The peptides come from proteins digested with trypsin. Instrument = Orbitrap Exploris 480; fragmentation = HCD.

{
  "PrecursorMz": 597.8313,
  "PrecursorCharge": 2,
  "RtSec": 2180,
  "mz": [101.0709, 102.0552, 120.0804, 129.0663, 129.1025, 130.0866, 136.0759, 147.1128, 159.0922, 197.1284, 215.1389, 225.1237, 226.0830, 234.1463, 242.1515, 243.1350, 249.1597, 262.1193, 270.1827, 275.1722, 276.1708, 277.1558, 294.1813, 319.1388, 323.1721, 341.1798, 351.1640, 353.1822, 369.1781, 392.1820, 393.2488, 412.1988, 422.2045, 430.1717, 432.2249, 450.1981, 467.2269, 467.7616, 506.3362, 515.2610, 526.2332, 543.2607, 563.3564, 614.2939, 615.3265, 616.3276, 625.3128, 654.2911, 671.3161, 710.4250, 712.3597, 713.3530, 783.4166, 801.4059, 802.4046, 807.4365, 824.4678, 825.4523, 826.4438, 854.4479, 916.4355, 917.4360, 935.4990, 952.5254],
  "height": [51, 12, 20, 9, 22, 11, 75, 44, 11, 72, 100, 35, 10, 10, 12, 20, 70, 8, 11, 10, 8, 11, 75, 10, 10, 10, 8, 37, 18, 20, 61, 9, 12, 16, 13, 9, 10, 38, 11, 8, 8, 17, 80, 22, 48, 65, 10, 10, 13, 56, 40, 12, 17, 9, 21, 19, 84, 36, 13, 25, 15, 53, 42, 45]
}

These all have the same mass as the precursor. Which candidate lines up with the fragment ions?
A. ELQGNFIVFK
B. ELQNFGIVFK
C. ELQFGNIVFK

B
The number of matched b and y ions is 8 for A, 10 for B and 8 for C.

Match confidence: confident
Annotation:
ion	m/z
imm. Q	101.0709
a1	102.0552
imm. F	120.0804
y1-H2O	129.1025
y1-NH3	130.0866
y1	147.1128
a2	215.1389
b2-H2O	225.1237
int. LQ	242.1515
b2	243.1350
int. NF	262.1193
int. GIV	270.1827
y2-H2O	276.1708
y2-NH3	277.1558
y2	294.1813
int. NFG	319.1388
b3-H2O	353.1822
y3	393.2488
int. NFGI	432.2249
b4-H2O	467.2269
y4	506.3362
y5	563.3564
b5-H2O	614.2939
b6-H2O	671.3161
y6	710.4250
b7	802.4046
y7-NH3	807.4365
y7	824.4678
y8-NH3	935.4990
y8	952.5254